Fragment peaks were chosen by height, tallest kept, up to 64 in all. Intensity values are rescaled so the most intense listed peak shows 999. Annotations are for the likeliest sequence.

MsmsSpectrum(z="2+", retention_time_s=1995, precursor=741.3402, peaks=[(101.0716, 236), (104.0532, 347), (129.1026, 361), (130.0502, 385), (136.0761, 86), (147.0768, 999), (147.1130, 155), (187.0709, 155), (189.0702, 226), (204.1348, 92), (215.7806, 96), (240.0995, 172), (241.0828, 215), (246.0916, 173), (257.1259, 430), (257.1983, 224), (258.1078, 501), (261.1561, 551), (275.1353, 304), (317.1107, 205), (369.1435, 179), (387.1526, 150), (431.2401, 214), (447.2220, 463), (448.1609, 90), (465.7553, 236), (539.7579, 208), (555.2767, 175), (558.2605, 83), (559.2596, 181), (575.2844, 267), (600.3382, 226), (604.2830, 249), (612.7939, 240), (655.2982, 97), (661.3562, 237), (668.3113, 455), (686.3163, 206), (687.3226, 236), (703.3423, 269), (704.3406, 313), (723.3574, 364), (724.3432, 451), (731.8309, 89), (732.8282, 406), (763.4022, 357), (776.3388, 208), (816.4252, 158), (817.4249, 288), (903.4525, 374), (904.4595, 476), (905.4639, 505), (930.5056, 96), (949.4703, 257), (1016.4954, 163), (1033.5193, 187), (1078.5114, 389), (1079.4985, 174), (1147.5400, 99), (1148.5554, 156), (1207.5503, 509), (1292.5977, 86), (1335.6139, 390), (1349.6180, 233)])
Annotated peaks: 147.0768 (y1); 1207.5503 (b10); 258.1078 (y2-NH3); 668.3113 (b11++); 257.1259 (y2-H2O); 732.8282 (precursor-NH3++); 1335.6139 (b11); 1078.5114 (b9); 130.0502 (y1-NH3); 763.4022 (b6); 275.1353 (y2); 949.4703 (b8); 604.2830 (b10++); 101.0716 (immonium Q); 600.3382 (b5); 257.1983 (b2); 539.7579 (b9++); 387.1526 (y3-NH3); 136.0761 (immonium Y)
Possible peptides:
1) KKN[Deamidated]DIYGEEEQQ (95%)
Formula: C62H96N16O26 | Mass error: -1.6 ppm | Bond coverage: 7 of 11 | Stretches of unproven order: N3-I5, G7-E8

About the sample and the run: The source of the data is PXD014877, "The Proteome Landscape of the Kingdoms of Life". The sample: organism: Gallus gallus; fraction: high-pH fraction 7. The proteins underwent trypsin digestion. MS/MS on Q Exactive, fragmentation by HCD.